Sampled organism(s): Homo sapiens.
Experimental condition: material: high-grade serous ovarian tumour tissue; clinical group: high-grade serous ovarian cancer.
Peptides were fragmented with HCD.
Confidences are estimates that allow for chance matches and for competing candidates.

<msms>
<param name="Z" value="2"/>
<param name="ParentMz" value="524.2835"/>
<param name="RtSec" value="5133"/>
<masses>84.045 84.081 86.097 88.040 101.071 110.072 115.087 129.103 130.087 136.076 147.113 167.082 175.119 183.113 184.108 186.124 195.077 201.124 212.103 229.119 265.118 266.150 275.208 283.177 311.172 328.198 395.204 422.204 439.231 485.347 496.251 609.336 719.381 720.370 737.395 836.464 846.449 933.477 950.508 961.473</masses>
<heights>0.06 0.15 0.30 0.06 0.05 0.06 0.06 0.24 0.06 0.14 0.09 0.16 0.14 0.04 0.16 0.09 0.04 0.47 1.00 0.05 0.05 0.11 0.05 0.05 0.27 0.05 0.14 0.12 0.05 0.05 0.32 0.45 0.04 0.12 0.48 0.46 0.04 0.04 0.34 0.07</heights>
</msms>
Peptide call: PNVQLTGYR
Confidence: 99%
Elemental formula: C46H74N14O14; Precursor mass error: +1.5 ppm; Matched intensity: 71%; Bonds covered: 7 of 8; Source protein: Fibronectin (FN1, P02751); Taxon: Homo sapiens
Peaks accounted for: 84.045 Imm-Q-NH3 | 86.097 Imm-L/I | 101.071 Imm-Q | 136.076 Imm-Y | 175.119 y1+ | 184.108 a2+ | 195.077 b2-NH3+ | 212.103 b2+ | 283.177 a3+ | 311.172 b3+ | 395.204 y3+ | 422.204 b4-NH3+ | 439.231 b4+ | 496.251 y4+ | 609.336 y5+ | 719.381 y6-H2O+ | 720.370 y6-NH3+ | 737.395 y6+ | 836.464 y7+ | 933.477 y8-NH3+ | 950.508 y8+